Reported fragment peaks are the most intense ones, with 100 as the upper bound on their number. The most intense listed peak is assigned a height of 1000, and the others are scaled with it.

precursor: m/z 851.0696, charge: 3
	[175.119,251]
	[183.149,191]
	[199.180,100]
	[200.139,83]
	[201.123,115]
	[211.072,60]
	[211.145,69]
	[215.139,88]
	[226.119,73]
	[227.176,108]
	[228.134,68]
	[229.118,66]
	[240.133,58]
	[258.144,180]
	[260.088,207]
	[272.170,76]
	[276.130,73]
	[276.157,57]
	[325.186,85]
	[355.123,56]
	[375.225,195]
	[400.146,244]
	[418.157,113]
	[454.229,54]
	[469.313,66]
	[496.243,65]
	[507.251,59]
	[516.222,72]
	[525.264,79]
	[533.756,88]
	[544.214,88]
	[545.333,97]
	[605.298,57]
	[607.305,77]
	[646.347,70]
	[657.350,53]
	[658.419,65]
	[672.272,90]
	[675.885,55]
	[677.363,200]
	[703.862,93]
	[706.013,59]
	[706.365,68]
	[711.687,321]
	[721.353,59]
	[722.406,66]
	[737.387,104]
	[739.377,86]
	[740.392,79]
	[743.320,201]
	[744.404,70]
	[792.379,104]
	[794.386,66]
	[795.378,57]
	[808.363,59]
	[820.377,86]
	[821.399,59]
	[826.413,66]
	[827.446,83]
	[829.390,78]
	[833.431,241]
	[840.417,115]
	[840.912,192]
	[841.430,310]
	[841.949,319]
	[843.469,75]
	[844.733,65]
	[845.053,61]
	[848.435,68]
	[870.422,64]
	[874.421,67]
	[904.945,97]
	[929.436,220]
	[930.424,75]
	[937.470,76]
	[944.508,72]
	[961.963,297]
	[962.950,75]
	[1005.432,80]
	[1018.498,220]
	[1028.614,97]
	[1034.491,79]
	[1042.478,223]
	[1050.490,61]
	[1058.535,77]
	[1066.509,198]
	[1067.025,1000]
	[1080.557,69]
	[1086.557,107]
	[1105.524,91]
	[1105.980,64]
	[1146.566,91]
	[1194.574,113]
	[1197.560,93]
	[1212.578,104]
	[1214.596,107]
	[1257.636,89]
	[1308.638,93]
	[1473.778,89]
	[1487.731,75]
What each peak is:
y1	175.119
y5	507.251
y7	677.363
y8	792.379
y9	929.436
y10	1066.509
y10²⁺	533.756
y11	1194.574
y13²⁺	703.862
y14²⁺	739.377
y16²⁺	840.417
y17²⁺	904.945
y18²⁺	961.963
y19²⁺	1018.498
y20²⁺	1067.025
b3	260.088
b5	418.157
y20-NH3²⁺	1058.535
b5-H2O	400.146
p-H2O³⁺	844.733
p-NH3³⁺	845.053
AVS-H2O internal	240.133
AVS internal	258.144
PLN internal	325.186
PLNE internal	454.229
PLNEA internal	525.264
y16²⁺ isotope	840.912
Candidates:
#1 SGDSAPLNEAMAVLQHHDAVSGTSR with an M+1 precursor, 0.90
Formula: C104H168N34O39S
Theoretical neutral mass: 2549.1929 Da
Intensity explained: 40%
Species: Homo sapiens
Residues the ladder does not order: S1-D3, S4-A5, A10-M11, V13-L14, A19-V20, S21-S24

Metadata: The biological material was derived from Homo sapiens. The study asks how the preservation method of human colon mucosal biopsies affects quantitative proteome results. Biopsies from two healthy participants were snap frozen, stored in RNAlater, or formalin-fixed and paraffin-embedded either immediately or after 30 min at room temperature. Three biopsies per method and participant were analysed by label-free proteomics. Sample details: material: colon mucosal biopsy (sigmoid colon); clinical group: healthy; treatment: RNAlater; time: 0 min before stabilization; method: label-free nanoLC-MS/MS, Q Exactive Plus, positive HCD. MS2 fragmentation method: HCD.